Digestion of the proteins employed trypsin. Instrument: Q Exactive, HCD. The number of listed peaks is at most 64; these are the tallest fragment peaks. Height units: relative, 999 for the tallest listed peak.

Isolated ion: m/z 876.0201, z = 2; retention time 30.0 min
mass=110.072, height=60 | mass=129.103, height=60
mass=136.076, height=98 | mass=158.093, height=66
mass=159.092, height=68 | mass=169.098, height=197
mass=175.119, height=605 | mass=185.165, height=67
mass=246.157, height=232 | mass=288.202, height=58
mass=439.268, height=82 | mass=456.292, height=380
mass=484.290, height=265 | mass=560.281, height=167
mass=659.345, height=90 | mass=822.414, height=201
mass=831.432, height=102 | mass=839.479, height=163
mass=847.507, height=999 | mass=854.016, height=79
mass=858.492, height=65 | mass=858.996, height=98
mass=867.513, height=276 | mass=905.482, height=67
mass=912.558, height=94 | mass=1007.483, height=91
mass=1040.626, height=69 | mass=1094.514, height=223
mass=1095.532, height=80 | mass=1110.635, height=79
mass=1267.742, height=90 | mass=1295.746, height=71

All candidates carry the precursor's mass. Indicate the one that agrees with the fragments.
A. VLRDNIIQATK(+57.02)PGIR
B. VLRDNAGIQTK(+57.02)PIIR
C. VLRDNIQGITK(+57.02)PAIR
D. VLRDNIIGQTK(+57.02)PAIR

Result: C, VLRDNIQGITK(+57.02)PAIR.

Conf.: 90%
Ion assignments: y_1-NH3 at 158.09, int PA at 169.10, y_1 at 175.12, a_2 at 185.17, y_2 at 288.20, y_4-NH3 at 439.27, y_4 at 456.29, b_4 at 484.29, b_7 at 839.48, prec-NH3 2+ at 867.51, y_8 at 912.56, y_9 at 1040.63, b_10 at 1110.64, y_11 at 1267.74, b_11 at 1295.75